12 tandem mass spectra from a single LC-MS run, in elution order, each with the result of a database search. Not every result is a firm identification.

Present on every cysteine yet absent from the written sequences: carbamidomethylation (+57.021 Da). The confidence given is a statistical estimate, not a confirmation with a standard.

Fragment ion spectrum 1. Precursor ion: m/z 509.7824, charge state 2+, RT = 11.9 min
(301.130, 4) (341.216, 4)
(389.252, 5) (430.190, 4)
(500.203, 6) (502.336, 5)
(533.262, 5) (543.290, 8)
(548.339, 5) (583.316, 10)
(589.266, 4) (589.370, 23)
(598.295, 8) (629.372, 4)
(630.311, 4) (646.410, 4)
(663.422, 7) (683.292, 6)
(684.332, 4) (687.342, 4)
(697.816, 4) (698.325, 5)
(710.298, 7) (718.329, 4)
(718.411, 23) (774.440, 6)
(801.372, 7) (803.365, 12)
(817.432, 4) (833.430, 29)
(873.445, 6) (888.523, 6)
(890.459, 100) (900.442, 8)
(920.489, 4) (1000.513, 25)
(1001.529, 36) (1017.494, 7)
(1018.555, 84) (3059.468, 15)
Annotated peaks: y3 = 389.252; y4 = 502.336; y5 = 589.370; y6 = 718.411; y8 = 890.459; b4 = 430.190; b6 = 630.311; b5-NH3 = 500.203; precursor = 1018.555
Best match: KGDESLLTR
Confidence in the match: very strong, 99%
Also possible: nothing close
Precursor neutral mass: 1017.550 Da
Order not shown by the fragments: G2-D3, L7-R9

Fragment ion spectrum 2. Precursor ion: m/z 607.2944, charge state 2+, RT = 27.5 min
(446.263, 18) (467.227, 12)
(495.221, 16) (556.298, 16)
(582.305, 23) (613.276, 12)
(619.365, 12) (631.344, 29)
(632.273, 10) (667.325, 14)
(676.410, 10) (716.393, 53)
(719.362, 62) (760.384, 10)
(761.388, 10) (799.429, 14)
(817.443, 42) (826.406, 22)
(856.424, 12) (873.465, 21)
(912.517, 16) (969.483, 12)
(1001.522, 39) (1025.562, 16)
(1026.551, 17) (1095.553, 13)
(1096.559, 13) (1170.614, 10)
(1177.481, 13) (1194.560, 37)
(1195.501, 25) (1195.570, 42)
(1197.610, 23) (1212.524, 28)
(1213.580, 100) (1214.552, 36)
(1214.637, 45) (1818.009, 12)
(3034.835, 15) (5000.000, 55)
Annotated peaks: y4 = 582.305; y5 = 719.362; y6 = 856.424; b4 = 495.221; a4 = 467.227; precursor = 1213.580
Best match: EDLHHYFPR
Confidence in the match: strong, 90%
Also possible: nothing close
Precursor neutral mass: 1212.574 Da
Order not shown by the fragments: E1-L3, Y6-R9

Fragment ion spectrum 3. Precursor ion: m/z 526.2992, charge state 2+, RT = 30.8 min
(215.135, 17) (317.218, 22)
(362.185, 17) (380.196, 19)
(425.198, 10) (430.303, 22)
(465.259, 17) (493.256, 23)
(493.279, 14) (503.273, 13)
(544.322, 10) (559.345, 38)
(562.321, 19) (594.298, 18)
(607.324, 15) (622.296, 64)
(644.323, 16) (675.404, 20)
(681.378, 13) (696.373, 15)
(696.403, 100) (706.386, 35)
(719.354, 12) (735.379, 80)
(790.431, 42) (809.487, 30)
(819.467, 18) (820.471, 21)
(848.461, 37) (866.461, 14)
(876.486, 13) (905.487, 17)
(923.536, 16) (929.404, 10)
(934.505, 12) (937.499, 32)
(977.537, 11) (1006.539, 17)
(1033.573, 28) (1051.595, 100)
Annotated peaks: y3 = 317.218; y4 = 430.303; y5 = 559.345; y6 = 696.403; y7 = 809.487; y8 = 923.536; b5 = 493.256; b6 = 622.296; b7 = 735.379; b8 = 848.461; b9 = 905.487; y9-NH3 = 977.537; a5 = 465.259; a6 = 594.298; a8 = 820.471; precursor = 1051.595; internal LHE-H2O = 362.185; internal LHE = 380.196; internal LHEL = 493.279
Best match: GANLHELLGK
Confidence in the match: very strong, 99%
Also possible: nothing close
Precursor neutral mass: 1050.584 Da
Order not shown by the fragments: G1-A2

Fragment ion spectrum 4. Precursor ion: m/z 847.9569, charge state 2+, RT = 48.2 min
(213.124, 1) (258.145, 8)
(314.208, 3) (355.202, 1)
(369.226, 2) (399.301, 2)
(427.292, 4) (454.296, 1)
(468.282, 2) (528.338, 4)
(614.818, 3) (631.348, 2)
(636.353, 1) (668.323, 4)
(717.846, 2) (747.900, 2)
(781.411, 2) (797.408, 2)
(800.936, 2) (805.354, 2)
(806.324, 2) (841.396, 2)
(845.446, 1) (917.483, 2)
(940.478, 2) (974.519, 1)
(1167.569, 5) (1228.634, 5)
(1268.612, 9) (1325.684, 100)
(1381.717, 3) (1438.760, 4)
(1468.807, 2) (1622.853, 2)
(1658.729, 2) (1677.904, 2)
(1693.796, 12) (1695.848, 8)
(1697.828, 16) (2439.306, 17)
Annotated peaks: y6 = 668.323; y7 = 781.411; y12 = 1167.569; y13 = 1268.612; y14 = 1381.717; y15^2 = 747.900; b3 = 314.208; b4 = 427.292; b5 = 528.338
Best match: TVLITGGNTGIGYETAK
Confidence in the match: strong, 90%
Also possible: nothing close
Precursor neutral mass: 1693.899 Da
Order not shown by the fragments: T1-V2, G6-G10, G12-K17

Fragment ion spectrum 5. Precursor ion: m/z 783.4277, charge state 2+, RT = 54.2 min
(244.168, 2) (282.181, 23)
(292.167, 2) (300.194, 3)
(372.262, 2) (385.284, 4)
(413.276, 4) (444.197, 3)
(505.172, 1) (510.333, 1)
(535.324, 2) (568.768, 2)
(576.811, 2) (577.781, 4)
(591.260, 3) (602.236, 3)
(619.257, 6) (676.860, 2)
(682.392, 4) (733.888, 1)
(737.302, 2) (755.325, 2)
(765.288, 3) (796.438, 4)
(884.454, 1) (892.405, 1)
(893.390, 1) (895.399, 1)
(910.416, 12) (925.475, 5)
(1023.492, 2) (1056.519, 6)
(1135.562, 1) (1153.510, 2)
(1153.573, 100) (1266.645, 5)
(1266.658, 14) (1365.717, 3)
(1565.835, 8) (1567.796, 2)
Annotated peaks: y2 = 244.168; y3 = 372.262; y4 = 535.324; y5 = 682.392; y6 = 796.438; y7 = 925.475; y8 = 1056.519; y9 = 1153.573; y10 = 1266.658; y11 = 1365.717; y12^2 = 733.888; b3 = 300.194; b4 = 413.276; b5 = 510.333; b8 = 884.454; y9-H2O = 1135.562; y9-NH3^2 = 568.768; b3-H2O = 282.181; a4 = 385.284; precursor = 1565.835; internal YK = 292.167; internal PMENF = 619.257
Best match: VTVIPMENFYKPK
Confidence in the match: very strong, 99%
Also possible: nothing close
Precursor neutral mass: 1564.841 Da
Order not shown by the fragments: P12-K13

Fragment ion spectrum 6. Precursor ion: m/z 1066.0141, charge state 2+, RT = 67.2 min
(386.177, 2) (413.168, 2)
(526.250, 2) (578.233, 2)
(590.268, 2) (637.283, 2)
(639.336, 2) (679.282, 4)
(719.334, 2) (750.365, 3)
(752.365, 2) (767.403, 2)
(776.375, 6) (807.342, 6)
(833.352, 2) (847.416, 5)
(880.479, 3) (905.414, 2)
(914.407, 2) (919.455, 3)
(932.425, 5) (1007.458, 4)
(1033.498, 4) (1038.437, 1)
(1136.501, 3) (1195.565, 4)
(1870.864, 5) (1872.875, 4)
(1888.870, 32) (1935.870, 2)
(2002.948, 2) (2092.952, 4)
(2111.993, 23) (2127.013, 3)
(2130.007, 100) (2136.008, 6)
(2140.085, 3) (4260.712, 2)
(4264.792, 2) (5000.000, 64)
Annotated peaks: y4 = 578.233; y5 = 679.282; y6 = 807.342; y8 = 1007.458; y9 = 1136.501; y16 = 1888.870; b5 = 526.250; y16-H2O = 1870.864; b6-H2O = 637.283; b7-H2O = 750.365
Best match: ELPGEELINETVQTNCER
Confidence in the match: strong, 90%
Also possible: nothing close
Precursor neutral mass: 2130.014 Da
Order not shown by the fragments: E1-L2, P3-E5, E6-N9, T11-V12, N15-R18

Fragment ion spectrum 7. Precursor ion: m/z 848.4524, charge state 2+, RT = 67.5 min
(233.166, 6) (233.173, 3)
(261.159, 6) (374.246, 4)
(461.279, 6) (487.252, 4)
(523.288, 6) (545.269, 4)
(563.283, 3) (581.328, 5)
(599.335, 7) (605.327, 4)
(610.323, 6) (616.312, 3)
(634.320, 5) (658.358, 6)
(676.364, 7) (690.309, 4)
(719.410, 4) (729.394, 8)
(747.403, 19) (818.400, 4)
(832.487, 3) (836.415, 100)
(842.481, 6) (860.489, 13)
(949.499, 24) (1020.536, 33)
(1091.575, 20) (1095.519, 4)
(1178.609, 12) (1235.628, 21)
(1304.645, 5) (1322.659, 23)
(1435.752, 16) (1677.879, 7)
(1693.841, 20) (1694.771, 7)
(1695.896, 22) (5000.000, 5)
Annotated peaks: y4 = 523.288; y5 = 610.323; y7 = 836.415; y8 = 949.499; y9 = 1020.536; y10 = 1091.575; y11 = 1178.609; y12 = 1235.628; y13 = 1322.659; y14 = 1435.752; b2 = 261.159; b3 = 374.246; b4 = 461.279; b6 = 605.327; b7 = 676.364; b8 = 747.403; b9 = 860.489; y7-H2O = 818.400; y13-H2O = 1304.645; b7-H2O = 658.358; b8-H2O = 729.394; b9-H2O = 842.481; a2 = 233.166; a8 = 719.410; precursor = 1695.896; internal PESTFQ = 690.309
Best match: LFLSGSAALPESTFQK
Confidence in the match: very strong, 99%
Also possible: nothing close
Precursor neutral mass: 1694.890 Da
Order not shown by the fragments: L1-F2, P10-E11, T13-K16

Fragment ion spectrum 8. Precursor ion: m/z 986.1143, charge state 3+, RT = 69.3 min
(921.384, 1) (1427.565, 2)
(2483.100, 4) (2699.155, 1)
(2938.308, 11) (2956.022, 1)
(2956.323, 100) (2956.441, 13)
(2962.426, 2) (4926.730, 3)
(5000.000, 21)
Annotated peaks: y11 = 1427.565; y20 = 2483.100; y22 = 2699.155; precursor = 2956.323
Best match: EKDTPDFIANVWLDNDYCGQHQYK
Confidence in the match: weak, 60%
Also possible: nothing close
Precursor neutral mass: 2955.321 Da

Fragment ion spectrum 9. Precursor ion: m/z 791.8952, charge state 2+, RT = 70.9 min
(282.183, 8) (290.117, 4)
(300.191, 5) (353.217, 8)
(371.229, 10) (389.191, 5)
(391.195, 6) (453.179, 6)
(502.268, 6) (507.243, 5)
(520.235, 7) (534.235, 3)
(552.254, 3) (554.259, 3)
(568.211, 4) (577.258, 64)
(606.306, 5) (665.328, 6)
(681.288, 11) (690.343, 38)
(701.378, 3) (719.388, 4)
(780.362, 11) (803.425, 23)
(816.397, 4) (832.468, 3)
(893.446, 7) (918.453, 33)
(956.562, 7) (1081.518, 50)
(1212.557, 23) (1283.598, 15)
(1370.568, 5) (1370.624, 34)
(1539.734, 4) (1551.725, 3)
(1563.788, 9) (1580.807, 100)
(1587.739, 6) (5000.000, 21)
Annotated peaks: y3 = 391.195; y4 = 520.235; y5 = 577.258; y6 = 690.343; y7 = 803.425; y8 = 918.453; y9 = 1081.518; y10 = 1212.557; y11 = 1283.598; y12 = 1370.624; b3 = 300.191; b4 = 371.229; b5 = 502.268; b6 = 665.328; b7 = 780.362; b8 = 893.446; b3-H2O = 282.183; b4-H2O = 353.217; internal SAM = 290.117; internal SAMY = 453.179
Best match: VISAMYDLIGETDR
Confidence in the match: very strong, 99%
Also possible: nothing close
Precursor neutral mass: 1581.776 Da
Order not shown by the fragments: V1-I2, T12-R14

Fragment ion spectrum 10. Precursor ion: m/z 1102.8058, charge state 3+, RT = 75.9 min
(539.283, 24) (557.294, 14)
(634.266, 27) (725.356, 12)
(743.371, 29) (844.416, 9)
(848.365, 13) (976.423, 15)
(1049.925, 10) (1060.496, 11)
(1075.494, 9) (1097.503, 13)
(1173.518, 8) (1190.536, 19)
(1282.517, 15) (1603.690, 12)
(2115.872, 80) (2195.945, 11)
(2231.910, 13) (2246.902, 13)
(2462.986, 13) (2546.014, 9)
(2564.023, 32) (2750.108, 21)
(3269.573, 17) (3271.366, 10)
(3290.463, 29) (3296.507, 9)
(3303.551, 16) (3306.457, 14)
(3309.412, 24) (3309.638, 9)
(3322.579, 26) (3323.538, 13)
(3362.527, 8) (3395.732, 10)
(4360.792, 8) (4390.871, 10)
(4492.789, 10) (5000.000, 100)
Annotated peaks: y5 = 634.266; y7 = 848.365; y8 = 976.423; y9 = 1075.494; y10 = 1190.536; y14 = 1603.690; y19 = 2115.872; y20 = 2246.902; y22 = 2462.986; y23 = 2564.023; y23^2 = 1282.517; y24 = 2750.108; b5 = 557.294; b6 = 743.371; b7 = 844.416; b9 = 1060.496; b20 = 2231.910; y19-NH3^2 = 1049.925; y23-H2O = 2546.014; b5-H2O = 539.283; b6-H2O = 725.356; b10-H2O = 1173.518
Best match: DNLTLWTTDMPGDNENANNDVQDVDDEQK
Confidence in the match: strong, 90%
Also possible: nothing close
Precursor neutral mass: 3305.396 Da
Order not shown by the fragments: D1-L5, T8-D9, P11-E15, N16-N19, D23-V24, D25-K29

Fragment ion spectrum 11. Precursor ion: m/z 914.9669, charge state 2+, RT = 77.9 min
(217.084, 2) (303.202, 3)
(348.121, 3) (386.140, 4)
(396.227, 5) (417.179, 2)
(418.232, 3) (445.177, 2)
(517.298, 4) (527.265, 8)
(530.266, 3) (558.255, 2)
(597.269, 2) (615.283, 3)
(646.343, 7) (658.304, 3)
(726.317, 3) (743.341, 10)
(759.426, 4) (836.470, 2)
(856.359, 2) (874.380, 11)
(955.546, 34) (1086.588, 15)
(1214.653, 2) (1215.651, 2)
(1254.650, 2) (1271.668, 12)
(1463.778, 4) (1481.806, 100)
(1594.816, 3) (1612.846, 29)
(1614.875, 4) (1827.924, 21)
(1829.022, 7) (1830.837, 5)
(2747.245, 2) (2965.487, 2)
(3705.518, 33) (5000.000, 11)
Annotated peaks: y3 = 303.202; y4 = 418.232; y5 = 517.298; y6 = 646.343; y7 = 759.426; y9 = 955.546; y10 = 1086.588; y11 = 1214.653; y12 = 1271.668; y14 = 1481.806; y15 = 1612.846; b2 = 217.084; b3 = 348.121; b4 = 445.177; b5 = 558.255; b6 = 615.283; b7 = 743.341; b8 = 874.380; y12-NH3 = 1254.650; b6-H2O = 597.269; b7-NH3 = 726.317; a4 = 417.179; a5 = 530.266; internal PLGQ = 396.227; internal PLGQM = 527.265; y11 isotope = 1215.651
Best match: SEMPLGQMPVLEVDGVK
Confidence in the match: very strong, 99%
Also possible: nothing close
Precursor neutral mass: 1827.919 Da
Order not shown by the fragments: S1-E2, P9-V10, G15-K17

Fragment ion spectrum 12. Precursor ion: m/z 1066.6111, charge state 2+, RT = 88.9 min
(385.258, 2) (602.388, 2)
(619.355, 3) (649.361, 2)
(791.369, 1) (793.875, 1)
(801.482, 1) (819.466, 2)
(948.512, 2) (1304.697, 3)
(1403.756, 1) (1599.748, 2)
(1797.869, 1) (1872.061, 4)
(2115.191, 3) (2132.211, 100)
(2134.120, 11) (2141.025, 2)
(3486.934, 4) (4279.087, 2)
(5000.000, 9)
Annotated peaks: y5 = 602.388; y7 = 801.482; y16 = 1872.061; precursor = 2132.211
Best match: FLKPTFNIEQLAQQLTLK
Confidence in the match: weak, 60%
Also possible: nothing close
Precursor neutral mass: 2131.208 Da

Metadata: The sample under study is from Adineta vaga. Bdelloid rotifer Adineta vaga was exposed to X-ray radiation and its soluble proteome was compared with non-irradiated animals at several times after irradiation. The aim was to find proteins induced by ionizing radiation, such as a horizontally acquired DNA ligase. The sample: material: whole animal soluble protein extract. Proteolytic enzyme: trypsin. Instrument | timsTOF Pro.